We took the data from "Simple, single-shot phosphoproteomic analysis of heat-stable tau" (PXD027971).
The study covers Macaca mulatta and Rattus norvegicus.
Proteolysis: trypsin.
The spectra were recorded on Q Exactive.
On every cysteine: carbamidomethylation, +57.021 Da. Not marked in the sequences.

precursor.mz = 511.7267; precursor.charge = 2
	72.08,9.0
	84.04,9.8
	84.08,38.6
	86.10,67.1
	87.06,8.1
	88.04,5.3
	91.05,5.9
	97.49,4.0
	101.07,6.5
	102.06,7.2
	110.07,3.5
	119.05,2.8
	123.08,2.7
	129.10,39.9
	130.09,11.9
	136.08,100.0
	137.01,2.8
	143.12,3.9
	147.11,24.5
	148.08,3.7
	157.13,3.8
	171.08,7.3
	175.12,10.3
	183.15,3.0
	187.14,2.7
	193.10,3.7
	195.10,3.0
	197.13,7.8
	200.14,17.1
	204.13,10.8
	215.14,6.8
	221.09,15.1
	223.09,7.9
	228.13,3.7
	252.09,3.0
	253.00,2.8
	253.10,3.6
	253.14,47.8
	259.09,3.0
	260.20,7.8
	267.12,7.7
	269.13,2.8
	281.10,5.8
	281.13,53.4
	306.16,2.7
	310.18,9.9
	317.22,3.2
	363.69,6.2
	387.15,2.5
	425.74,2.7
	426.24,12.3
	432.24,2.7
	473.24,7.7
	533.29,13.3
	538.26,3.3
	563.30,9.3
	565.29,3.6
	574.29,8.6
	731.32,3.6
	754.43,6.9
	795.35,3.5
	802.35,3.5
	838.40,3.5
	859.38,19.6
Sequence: YGAEEYYK - near certain
Modified residues: none
Formula: C48H63N9O16
Calculated monoisotopic mass: 1021.4393 Da
Precursor mass error: -0.4 ppm
Explained intensity: 41%
Protein match: Transcription factor A, mitochondrial (TFAM, F7FXP0)
Location: 241-248
Taxon: Macaca mulatta
Order not shown by the fragments: none
Assignments: 147.11 y1; 310.18 y2; 473.24 y3; 731.32 y5; 802.35 y6; 859.38 y7; 221.09 b2; 129.10 y1-H2O; 130.09 y1-NH3; 193.10 a2; 387.15 int(GAEE); 84.04 E-H2O immonium; 84.08 K-NH3 immonium; 102.06 E immonium; 136.08 Y immonium